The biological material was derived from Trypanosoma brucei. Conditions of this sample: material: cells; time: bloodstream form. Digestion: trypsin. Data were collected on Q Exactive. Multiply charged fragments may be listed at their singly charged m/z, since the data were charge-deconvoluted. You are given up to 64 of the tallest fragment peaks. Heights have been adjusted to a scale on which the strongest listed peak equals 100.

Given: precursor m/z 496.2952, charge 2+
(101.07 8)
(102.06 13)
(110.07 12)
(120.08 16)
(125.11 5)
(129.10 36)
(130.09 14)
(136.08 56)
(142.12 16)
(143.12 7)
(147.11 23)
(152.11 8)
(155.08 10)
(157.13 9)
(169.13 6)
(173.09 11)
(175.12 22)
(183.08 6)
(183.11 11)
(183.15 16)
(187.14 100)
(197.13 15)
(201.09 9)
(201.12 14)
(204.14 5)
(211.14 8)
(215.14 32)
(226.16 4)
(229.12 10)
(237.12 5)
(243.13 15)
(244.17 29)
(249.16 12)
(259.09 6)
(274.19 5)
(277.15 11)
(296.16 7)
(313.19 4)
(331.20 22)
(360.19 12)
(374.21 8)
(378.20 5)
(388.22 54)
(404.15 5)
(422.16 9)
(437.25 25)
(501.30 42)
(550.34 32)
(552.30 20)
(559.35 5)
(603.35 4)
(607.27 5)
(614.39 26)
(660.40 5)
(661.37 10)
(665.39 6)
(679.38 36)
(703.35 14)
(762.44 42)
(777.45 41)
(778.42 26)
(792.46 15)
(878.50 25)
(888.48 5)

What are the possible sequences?
LTYLLGPSK - secure, 98%

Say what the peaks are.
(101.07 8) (?)
(102.06 13) (?)
(110.07 12) (?)
(120.08 16) (?)
(125.11 5) (?)
(129.10 36) (y1-H2O)
(130.09 14) (y1-NH3)
(136.08 56) (imm(Y))
(142.12 16) (?)
(143.12 7) (?)
(147.11 23) (y1)
(152.11 8) (?)
(155.08 10) (int. GP)
(157.13 9) (?)
(169.13 6) (?)
(173.09 11) (?)
(175.12 22) (?)
(183.08 6) (?)
(183.11 11) (?)
(183.15 16) (?)
(187.14 100) (a2)
(197.13 15) (b2-H2O)
(201.09 9) (?)
(201.12 14) (?)
(204.14 5) (?)
(211.14 8) (?)
(215.14 32) (b2)
(226.16 4) (?)
(229.12 10) (?)
(237.12 5) (?)
(243.13 15) (?)
(244.17 29) (?)
(249.16 12) (int. YL-CO)
(259.09 6) (?)
(274.19 5) (?)
(277.15 11) (int. YL)
(296.16 7) (?)
(313.19 4) (y3-H2O)
(331.20 22) (y3)
(360.19 12) (b3-H2O)
(374.21 8) (?)
(378.20 5) (b3)
(388.22 54) (y4)
(404.15 5) (?)
(422.16 9) (?)
(437.25 25) (?)
(501.30 42) (y5)
(550.34 32) (?)
(552.30 20) (?)
(559.35 5) (?)
(603.35 4) (?)
(607.27 5) (?)
(614.39 26) (y6)
(660.40 5) (?)
(661.37 10) (?)
(665.39 6) (?)
(679.38 36) (?)
(703.35 14) (?)
(762.44 42) (?)
(777.45 41) (y7)
(778.42 26) (?)
(792.46 15) (?)
(878.50 25) (y8)
(888.48 5) (?)

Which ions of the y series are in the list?
y1, y3, y4, y5, y6, y7 and y8.